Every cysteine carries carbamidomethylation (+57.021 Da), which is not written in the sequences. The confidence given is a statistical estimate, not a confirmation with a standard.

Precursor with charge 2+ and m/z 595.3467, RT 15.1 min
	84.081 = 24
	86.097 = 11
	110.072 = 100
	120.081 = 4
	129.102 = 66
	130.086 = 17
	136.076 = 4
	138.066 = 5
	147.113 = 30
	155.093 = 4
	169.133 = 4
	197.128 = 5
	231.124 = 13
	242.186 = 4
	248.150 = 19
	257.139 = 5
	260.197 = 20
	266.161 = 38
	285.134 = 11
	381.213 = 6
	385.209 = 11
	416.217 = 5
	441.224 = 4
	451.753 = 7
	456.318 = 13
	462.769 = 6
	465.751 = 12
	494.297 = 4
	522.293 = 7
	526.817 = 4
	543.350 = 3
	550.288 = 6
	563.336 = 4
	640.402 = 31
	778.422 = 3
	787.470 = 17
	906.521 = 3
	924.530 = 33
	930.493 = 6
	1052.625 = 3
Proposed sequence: HKHFPSPVLK 99%
Mods: none
Chemical formula: C57H88N16O12
Theoretical neutral mass: 1188.6768 Da
Precursor mass error: +1.8 ppm
From protein: Aldose 1-epimerase (mro, L7VMZ9)
Position in protein: 320-329
Protein's organism: Thermoclostridium stercorarium
Precursor neutral mass: 1188.679 Da
Order not fixed by the main ion series: none
Peaks accounted for: 110.072 is Imm-H, 129.102 is y1-H2O+, 266.161 is b2+, 924.530 is y8+, 640.402 is y6+, 147.113 is y1+, 84.081 is Imm-K-NH3, 260.197 is y2+, 248.150 is b2-H2O+, 130.086 is y1-NH3+, 787.470 is y7+, 456.318 is y4+, 465.751 is b8++, 285.134 is internal HF, 86.097 is Imm-L/I, 385.209 is b3-H2O+, 522.293 is b9++, 462.769 is y8++, 381.213 is internal PSPV, 930.493 is b8+, 550.288 is b4+, 416.217 is b7++, 197.128 is internal PV, 257.139 is internal HF-CO, 120.081 is Imm-F, 494.297 is internal PSPVL, 526.817 is y9++, 242.186 is y2-H2O+, 169.133 is internal PV-CO, 543.350 is y5+, 1052.625 is y9+, 906.521 is y8-H2O+

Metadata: Enzyme: trypsin. The instrument in this experiment was Q Exactive; ions were fragmented by HCD.